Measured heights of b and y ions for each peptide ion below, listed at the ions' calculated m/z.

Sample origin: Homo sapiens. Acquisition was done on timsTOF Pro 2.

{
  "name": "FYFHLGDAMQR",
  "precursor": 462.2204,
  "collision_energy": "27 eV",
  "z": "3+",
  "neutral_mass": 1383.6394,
  "peaks": [[303.178,5,"y(2)"],[311.139,13,"b(2)"],[395.697,8,"y(7) 2+"],[434.218,15,"y(3)"],[458.207,9,"b(3)"],[464.227,42,"y(8) 2+"],[505.255,24,"y(4)"],[537.761,22,"y(9) 2+"],[595.266,6,"b(4)"],[619.293,28,"y(10) 2+"],[620.282,23,"y(5)"],[677.304,100,"y(6)"],[790.388,53,"y(7)"],[880.399,19,"b(7)"],[927.447,21,"y(8)"],[951.436,9,"b(8)"],[1074.515,5,"y(9)"],[1082.476,5,"b(9)"]]
}

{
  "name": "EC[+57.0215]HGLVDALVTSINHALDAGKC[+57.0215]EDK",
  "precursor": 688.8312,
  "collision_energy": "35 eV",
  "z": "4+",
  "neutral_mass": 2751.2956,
  "peaks": [[262.140,32,"y(2)"],[391.182,36,"y(3)"],[406.174,53,"b(7) 2+"],[441.692,43,"b(8) 2+"],[461.700,35,"y(8) 2+"],[484.161,28,"b(4)"],[498.234,43,"b(9) 2+"],[547.769,37,"b(10) 2+"],[551.213,33,"y(4)"],[553.761,52,"y(10) 2+"],[597.245,11,"b(5)"],[598.292,26,"b(11) 2+"],[622.290,50,"y(11) 2+"],[679.308,76,"y(5)"],[679.312,66,"y(12) 2+"],[696.313,49,"b(6)"],[735.854,21,"y(13) 2+"],[736.329,36,"y(6)"],[779.370,29,"y(14) 2+"],[807.367,24,"y(7)"],[811.340,33,"b(7)"],[829.894,76,"y(15) 2+"],[879.428,73,"y(16) 2+"],[882.377,90,"b(8)"],[922.393,16,"y(8)"],[935.970,73,"y(17) 2+"],[971.489,44,"y(18) 2+"],[973.475,32,"b(18) 2+"],[995.461,100,"b(9)"],[1008.994,31,"b(19) 2+"],[1029.002,16,"y(19) 2+"],[1035.478,33,"y(9)"],[1037.505,50,"b(20) 2+"],[1094.530,35,"b(10)"],[1106.515,20,"y(10)"],[1163.589,39,"y(22) 2+"],[1195.578,11,"b(11)"],[1243.574,35,"y(11)"],[1357.616,16,"y(12)"]]
}

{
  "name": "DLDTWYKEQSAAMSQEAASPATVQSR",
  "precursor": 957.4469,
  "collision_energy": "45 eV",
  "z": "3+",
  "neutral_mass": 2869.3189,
  "peaks": [[344.145,35,"b(3)"],[379.711,65,"y(7) 2+"],[390.210,39,"y(3)"],[423.227,47,"y(8) 2+"],[445.193,62,"b(4)"],[489.278,53,"y(4)"],[590.326,43,"y(5)"],[622.815,58,"y(12) 2+"],[631.272,13,"b(5)"],[661.363,56,"y(6)"],[669.304,82,"b(11) 2+"],[704.823,100,"b(12) 2+"],[758.416,81,"y(7)"],[813.859,51,"b(14) 2+"],[845.448,84,"y(8)"],[846.404,48,"y(17) 2+"],[916.485,76,"y(9)"],[942.409,37,"b(16) 2+"],[977.928,56,"b(17) 2+"],[987.522,75,"y(10)"],[1013.447,37,"b(18) 2+"],[1051.473,34,"b(8)"],[1116.564,27,"y(11)"],[1120.534,89,"y(21) 2+"],[1179.532,29,"b(9)"],[1244.623,24,"y(12)"],[1266.564,17,"b(10)"],[1337.601,51,"b(11)"],[1408.638,12,"b(12)"],[1462.695,51,"y(14)"],[1539.678,21,"b(13)"]]
}

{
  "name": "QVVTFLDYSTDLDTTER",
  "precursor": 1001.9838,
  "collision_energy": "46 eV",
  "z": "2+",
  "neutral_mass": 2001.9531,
  "peaks": [[428.250,73,"b(4)"],[506.257,100,"y(4)"],[734.368,72,"y(6)"],[849.395,67,"y(7)"],[950.443,93,"y(8)"],[966.493,52,"b(8)"],[1037.475,66,"y(9)"],[1053.525,25,"b(9)"],[1200.538,35,"y(10)"],[1315.565,46,"y(11)"]]
}

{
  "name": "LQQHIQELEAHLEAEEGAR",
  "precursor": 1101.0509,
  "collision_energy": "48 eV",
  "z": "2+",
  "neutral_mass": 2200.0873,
  "peaks": [[303.178,90,"y(3)"],[507.267,83,"b(4)"],[620.352,54,"b(5)"],[632.300,77,"y(6)"],[748.410,90,"b(6)"],[761.342,26,"y(7)"],[877.453,90,"b(7)"],[990.537,57,"b(8)"],[1211.565,100,"y(11)"]]
}

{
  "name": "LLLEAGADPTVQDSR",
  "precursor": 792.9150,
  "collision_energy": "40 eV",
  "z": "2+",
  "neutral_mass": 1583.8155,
  "peaks": [[227.175,50,"b(2)"],[262.151,79,"y(2)"],[340.259,50,"b(3)"],[377.178,57,"y(3)"],[469.302,55,"b(4)"],[505.237,67,"y(4)"],[540.339,39,"b(5)"],[597.361,45,"b(6)"],[604.305,52,"y(5)"],[668.398,34,"b(7)"],[705.353,32,"y(6)"],[783.425,90,"b(8)"],[802.405,100,"y(7)"],[917.432,73,"y(8)"],[981.525,45,"b(10)"],[988.469,53,"y(9)"],[1045.491,85,"y(10)"],[1116.528,46,"y(11)"],[1208.652,31,"b(12)"],[1245.571,78,"y(12)"],[1323.679,30,"b(13)"],[1358.655,20,"y(13)"]]
}

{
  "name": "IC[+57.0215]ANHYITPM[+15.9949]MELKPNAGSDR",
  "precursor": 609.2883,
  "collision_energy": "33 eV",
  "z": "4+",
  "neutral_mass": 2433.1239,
  "peaks": [[619.279,56,"y(6)"],[716.332,33,"y(7)"],[731.345,100,"y(13) 2+"],[759.324,85,"b(6)"],[781.869,98,"y(14) 2+"],[844.427,21,"y(8)"],[872.408,51,"b(7)"],[973.456,58,"b(8)"]]
}

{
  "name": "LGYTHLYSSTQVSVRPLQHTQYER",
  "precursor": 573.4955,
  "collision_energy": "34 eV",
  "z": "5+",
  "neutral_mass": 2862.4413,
  "peaks": [[417.199,42,"y(6) 2+"],[467.225,42,"y(3)"],[481.228,58,"y(7) 2+"],[572.283,22,"b(5)"],[586.296,35,"y(9) 2+"],[595.283,43,"y(4)"],[664.347,56,"y(10) 2+"],[685.367,23,"b(6)"],[696.331,53,"y(5)"],[757.397,29,"y(12) 2+"],[806.931,58,"y(13) 2+"],[833.390,45,"y(6)"],[870.961,57,"y(14) 2+"],[921.484,32,"y(15) 2+"],[935.462,27,"b(8)"],[952.007,32,"b(17) 2+"],[961.449,35,"y(7)"],[965.000,46,"y(16) 2+"],[1008.516,100,"y(17) 2+"],[1090.048,27,"y(18) 2+"]]
}